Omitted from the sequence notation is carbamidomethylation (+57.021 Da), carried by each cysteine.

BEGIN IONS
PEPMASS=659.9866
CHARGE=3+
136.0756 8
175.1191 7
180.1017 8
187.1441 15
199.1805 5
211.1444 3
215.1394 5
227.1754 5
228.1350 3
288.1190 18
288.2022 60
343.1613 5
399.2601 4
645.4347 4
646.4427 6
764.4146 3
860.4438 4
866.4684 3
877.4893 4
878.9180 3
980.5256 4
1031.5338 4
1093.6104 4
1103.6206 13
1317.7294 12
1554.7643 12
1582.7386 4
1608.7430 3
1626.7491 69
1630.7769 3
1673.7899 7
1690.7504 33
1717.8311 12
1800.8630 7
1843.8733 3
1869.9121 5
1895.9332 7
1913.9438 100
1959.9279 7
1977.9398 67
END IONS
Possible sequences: unassigned
Observed mass: 1976.938 Da

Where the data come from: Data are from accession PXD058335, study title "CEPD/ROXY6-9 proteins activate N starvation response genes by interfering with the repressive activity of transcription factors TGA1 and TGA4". The sample was sourced from Arabidopsis thaliana. The sample: strain: Col-0; material: root; treatment: biotin 150 µM, 1 h; extract: streptavidin pull-down of biotinylated proteins. Enzyme: trypsin. Mass spectrometer: Q Exactive HF. The peak lists were processed by MaxQuant, which moves fragments of known charge to their 1+ m/z.